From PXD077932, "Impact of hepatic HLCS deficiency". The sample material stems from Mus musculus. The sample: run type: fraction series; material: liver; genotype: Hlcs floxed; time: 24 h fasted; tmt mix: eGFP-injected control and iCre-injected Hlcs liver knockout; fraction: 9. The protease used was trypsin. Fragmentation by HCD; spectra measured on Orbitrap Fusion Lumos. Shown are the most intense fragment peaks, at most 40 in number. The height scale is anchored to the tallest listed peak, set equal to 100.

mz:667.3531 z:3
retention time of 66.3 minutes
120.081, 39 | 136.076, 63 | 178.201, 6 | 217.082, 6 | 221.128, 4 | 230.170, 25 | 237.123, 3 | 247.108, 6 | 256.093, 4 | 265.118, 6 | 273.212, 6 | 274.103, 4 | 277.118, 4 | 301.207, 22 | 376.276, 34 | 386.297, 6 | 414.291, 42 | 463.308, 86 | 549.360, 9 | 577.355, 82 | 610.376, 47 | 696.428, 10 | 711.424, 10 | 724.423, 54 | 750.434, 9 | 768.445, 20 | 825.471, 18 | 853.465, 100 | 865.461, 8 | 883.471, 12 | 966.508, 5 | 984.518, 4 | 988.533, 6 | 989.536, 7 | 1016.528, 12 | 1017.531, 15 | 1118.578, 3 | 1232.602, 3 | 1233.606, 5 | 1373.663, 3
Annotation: b5 at 853.465 | y2 at 463.308 | b3 at 577.355 | imm Y at 136.076 | b4 at 724.423 | y3 at 610.376 | b2 at 414.291 | imm F at 120.081 | y1 at 376.276 | whole tag at 230.170 | b1 at 301.207 | y5 at 768.445 | a5 at 825.471 | b6 isotope at 1017.531 | b6 at 1016.528 | y6 at 883.471 | a4 at 696.428 | y4 at 711.424 | a3 at 549.360 | y5-H2O at 750.434 | y6-H2O at 865.461 | a6 isotope at 989.536 | a6 at 988.533 | int. YT-H2O at 247.108 | a2 at 386.297 | int. YT at 265.118 | a1 at 273.212 | int. TD at 217.082 | y7-H2O at 966.508 | int. FE at 277.118 | int. TDG at 274.103 | y7 at 984.518 | int. TDG-H2O at 256.093 | b8 at 1232.602 | int. YT-CO at 237.123
Likeliest peptide: [TMT6plex]-ALYFEYTDGTFSK[TMT6plex] (prob. 99%)
PTMs: a TMT 6/10/11-plex tag on the N-terminus and a TMT 6/10/11-plex tag on K13; Molecular formula: C89[13C]8H140N16[15N]2O27; Monoisotopic mass: 1999.0344 Da; Precursor error: +1.5 ppm; Share of listed intensity explained: 97%; Bonds covered: 12 of 12; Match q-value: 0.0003; Organism: Mus musculus; Order not shown by the fragments: none